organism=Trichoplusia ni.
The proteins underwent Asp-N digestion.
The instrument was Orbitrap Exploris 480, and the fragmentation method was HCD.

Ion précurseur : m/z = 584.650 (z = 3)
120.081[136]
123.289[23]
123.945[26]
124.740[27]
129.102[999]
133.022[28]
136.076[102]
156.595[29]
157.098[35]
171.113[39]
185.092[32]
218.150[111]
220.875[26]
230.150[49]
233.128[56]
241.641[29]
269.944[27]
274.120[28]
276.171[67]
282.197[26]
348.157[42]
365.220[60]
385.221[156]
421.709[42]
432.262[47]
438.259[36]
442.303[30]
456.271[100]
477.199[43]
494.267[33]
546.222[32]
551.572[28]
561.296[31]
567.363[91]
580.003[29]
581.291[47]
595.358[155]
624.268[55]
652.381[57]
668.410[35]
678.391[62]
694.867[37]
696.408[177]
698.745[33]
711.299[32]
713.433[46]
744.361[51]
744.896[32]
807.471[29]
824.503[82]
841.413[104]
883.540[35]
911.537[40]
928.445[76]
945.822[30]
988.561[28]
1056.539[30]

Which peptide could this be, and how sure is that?
RDIPLTKSPYSEFKA (0.99)

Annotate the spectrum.
b6	696.408
b3	385.221
b5	595.358
imm(F)	120.081
y2	218.150
y7	841.413
imm(Y)	136.076
b8^2+	456.271
a5	567.363
b7	824.503
y8	928.445
int FK	276.171
b6-18	678.391
y3	365.220
b4-17^2+	233.128
int PYSEF	624.268
y6	744.361
int TK	230.150
y5	581.291
int PYSE	477.199
int SPY	348.157
b8	911.537
int SP-28	157.098
a6	668.410
a8	883.540
y4	494.267
int SP	185.092
y9	1056.539
b7-17	807.471
b4^2+	241.641

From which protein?
Small ribosomal subunit protein uS5 (LOC113507345, A0A7E5WYR8), residues 247 to 261.

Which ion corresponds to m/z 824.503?
m/z 824.503, ion b7, the first 7 residues (RDIPLTK), charge 1+.

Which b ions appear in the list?
b3, b4, b5, b6, b7 and b8.

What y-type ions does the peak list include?
y2, y3, y4, y5, y6, y7, y8 and y9.